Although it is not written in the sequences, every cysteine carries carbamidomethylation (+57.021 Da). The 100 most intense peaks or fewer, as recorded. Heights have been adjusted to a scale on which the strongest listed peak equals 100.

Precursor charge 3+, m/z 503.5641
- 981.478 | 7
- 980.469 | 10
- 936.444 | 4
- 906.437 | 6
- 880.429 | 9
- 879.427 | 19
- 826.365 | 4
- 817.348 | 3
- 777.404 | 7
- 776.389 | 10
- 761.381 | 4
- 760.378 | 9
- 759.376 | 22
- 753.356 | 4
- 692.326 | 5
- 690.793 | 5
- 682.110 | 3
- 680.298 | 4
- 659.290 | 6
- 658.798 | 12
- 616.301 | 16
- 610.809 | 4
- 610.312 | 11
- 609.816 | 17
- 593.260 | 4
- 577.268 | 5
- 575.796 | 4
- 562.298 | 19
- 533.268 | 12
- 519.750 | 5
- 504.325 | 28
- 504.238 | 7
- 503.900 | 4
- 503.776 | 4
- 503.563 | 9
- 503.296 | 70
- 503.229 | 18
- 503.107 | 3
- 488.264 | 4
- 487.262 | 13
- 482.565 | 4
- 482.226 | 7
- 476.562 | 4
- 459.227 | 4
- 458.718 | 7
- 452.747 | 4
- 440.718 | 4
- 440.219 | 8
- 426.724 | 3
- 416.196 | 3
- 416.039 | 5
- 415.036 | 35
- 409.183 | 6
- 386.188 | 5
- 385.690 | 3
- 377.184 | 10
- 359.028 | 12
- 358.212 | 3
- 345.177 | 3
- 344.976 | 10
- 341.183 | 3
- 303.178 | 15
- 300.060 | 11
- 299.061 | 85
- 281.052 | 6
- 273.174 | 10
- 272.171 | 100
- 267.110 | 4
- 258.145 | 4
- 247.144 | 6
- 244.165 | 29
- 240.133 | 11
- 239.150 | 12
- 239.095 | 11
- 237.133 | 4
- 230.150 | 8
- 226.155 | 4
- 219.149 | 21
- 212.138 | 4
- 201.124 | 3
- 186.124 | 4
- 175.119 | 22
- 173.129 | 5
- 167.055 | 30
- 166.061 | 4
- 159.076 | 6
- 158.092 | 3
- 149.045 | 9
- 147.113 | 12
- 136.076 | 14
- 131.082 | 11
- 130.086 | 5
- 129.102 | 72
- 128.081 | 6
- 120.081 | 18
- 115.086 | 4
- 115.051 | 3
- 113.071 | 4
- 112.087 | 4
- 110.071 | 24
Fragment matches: y1 at 175.119, y5 at 533.268, y6 at 680.298, y7 at 817.348, y7^2+ at 409.183, y8^2+ at 458.718, y12^2+ at 690.793, b5 at 593.260, b6 at 692.326, y1-17 at 158.092, y6-64 at 616.301, y7-64^2+ at 377.184, y12-64^2+ at 658.798, precursor^3+ at 503.563, immonium H at 110.071, immonium R-17 at 112.087, immonium Y at 136.076, precursor^3+ isotope at 503.900, precursor^3+ 2nd isotope at 504.238
What it could be: {"KYDADVHM[Oxidation]ATGER": 0.90}
Monoisotopic mass: 1507.6725 Da | Error: -1.4 ppm | Cleavages seen: 6 of 12 | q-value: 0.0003 | Order not shown by the fragments: Y2-D5, A9-E12

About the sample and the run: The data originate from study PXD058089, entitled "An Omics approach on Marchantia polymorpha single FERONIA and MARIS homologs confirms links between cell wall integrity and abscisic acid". Sample source (organism): Marchantia polymorpha. Conditions of this sample: run type: fraction series; material: thallus with rhizoids; pooled conditions: Tak-1, Tak-2, Mpfer-1, Mpmri-1; extract: strong cation exchange fractionation; fraction: SCX fraction 8. Enzyme used for proteolysis: trypsin. The instrument in this experiment was Q Exactive Plus; ions were fragmented by HCD.